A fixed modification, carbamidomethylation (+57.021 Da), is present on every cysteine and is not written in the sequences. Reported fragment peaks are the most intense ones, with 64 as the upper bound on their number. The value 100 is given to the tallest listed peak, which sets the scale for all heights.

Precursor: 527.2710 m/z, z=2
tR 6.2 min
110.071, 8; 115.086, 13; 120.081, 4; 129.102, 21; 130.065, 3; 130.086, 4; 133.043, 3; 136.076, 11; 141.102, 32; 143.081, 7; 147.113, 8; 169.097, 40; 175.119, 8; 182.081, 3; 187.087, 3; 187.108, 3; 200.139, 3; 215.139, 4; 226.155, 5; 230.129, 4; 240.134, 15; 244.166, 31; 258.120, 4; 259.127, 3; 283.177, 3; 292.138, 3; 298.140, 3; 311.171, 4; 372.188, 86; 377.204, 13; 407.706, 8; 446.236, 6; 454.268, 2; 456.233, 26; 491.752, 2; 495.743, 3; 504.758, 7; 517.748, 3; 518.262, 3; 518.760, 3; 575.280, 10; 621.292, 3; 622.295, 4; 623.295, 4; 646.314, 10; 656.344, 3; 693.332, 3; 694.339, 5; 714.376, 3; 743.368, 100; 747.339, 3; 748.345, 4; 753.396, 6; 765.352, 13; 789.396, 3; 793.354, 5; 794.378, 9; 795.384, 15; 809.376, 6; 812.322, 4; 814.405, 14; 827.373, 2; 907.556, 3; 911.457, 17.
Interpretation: AAPAPAEAAER - 0.99
PTMs: none; Monoisotopic mass: 1052.5251 Da; Backbone bonds with an ion: 8 of 10; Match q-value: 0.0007; Measured neutral mass: 1052.527 Da
Interpreted peaks:
115.086 a2
141.102 int(AP-CO)
143.081 b2
169.097 int(AP)
175.119 y1
240.134 b3
283.177 a4
298.140 int(PAE)
311.171 b4
372.188 y7++
407.706 y8++
446.236 y4
456.233 y9++
491.752 y10++
518.262 parent-H2O++
518.760 parent-NH3++
575.280 y5
646.314 y6
743.368 y7
814.405 y8
911.457 y9

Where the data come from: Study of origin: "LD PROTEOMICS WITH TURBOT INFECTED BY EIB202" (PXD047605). organism=Scophthalmus maximus. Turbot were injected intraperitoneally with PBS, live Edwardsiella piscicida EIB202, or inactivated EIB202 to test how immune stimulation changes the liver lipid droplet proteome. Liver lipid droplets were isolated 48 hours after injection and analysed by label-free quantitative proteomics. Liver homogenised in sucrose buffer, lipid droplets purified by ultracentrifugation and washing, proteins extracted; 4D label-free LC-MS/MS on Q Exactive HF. Digest: trypsin. Precursors were fragmented using HCD; instrument: Q Exactive HF.